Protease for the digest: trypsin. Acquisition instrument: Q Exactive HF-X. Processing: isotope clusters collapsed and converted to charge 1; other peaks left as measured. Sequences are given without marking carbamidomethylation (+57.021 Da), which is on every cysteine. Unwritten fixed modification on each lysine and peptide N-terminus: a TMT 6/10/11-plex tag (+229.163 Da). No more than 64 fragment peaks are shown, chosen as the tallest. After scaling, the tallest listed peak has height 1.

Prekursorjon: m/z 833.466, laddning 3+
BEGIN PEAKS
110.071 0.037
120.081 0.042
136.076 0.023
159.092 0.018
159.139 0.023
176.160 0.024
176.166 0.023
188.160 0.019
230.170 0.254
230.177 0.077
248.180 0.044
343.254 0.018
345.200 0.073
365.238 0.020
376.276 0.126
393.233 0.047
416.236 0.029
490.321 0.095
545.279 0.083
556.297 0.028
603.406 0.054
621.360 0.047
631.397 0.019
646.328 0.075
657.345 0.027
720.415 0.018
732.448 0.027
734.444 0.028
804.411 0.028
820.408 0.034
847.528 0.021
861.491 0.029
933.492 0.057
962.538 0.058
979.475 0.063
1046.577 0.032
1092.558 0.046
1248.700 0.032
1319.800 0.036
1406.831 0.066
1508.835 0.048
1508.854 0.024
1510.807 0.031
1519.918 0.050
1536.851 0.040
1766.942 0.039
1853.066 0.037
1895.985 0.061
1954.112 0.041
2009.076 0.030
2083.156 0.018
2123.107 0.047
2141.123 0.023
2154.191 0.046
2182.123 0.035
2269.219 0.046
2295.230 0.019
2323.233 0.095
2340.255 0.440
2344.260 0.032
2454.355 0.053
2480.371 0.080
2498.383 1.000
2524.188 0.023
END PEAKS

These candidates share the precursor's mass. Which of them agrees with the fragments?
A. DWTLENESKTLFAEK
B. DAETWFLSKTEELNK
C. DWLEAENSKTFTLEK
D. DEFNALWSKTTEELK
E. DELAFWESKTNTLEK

DAETWFLSKTEELNK, listed as B.

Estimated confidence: secure
Fragment assignments: precursor 2498.383, intact tag 230.170, y1 376.276, y2 490.321, b3 545.279, b4 646.328, b1 345.200, y8 1406.831, b6 979.475, b12 1895.985, y6 962.538, y3 603.406, y9 1519.918, b14 2123.107, b7 1092.558, y14 2154.191, imm(F) 120.081, y12 1954.112, b9 1536.851, b11 1766.942, y11 1853.066, y7 1319.800, b13 2009.076, b2 416.236, y5 861.491, y4 732.448, a9 1508.854, y13 2083.156, imm(W) 159.092